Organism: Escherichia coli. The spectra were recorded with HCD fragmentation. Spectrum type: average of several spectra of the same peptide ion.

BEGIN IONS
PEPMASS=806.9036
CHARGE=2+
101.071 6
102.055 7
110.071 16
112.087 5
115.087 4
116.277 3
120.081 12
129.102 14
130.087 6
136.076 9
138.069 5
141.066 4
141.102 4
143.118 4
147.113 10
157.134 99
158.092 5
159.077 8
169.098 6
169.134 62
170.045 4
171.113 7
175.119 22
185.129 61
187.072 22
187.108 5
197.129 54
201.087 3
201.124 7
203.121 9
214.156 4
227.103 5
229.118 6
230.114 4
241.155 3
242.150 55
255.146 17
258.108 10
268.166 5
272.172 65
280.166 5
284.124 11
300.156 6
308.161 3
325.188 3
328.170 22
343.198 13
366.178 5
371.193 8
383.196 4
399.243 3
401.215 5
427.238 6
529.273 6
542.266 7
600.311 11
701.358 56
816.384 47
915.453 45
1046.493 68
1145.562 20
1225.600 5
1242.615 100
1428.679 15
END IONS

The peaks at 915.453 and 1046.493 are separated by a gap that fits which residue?
The separation is 131.040, consistent with methionine (M) at residue mass 131.040.

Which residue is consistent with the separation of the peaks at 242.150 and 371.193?
Gap 129.043: glutamate (E), residue mass 129.043.

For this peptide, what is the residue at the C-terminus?
Arginine, symbol R.

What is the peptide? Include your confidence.
AIGEPVMVDTAQEPR
Match confidence: 99%

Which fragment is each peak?
101.071,imm(Q)
102.055,imm(E)
112.087,imm(R-NH3)
143.118,internal-IG-CO
157.134,a2
158.092,y1-NH3
159.077,internal-GE-CO
169.134,internal-PV-CO
171.113,internal-IG
175.119,y1
185.129,b2
187.072,internal-GE
197.129,internal-PV
214.156,a3
227.103,internal-EP
230.114,internal-QE-CO
242.150,b3
255.146,y2-NH3
258.108,internal-QE
272.172,y2
284.124,internal-GEP
300.156,internal-IGE
328.170,internal-PVM
343.198,a4
371.193,b4
383.196,internal-GEPV
401.215,y3
427.238,internal-PVMV
529.273,y4
542.266,internal-PVMVD
600.311,y5
701.358,y6
816.384,y7
915.453,y8
1046.493,y9
1145.562,y10
1242.615,y11
1428.679,y13

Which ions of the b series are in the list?
b2, b3 and b4.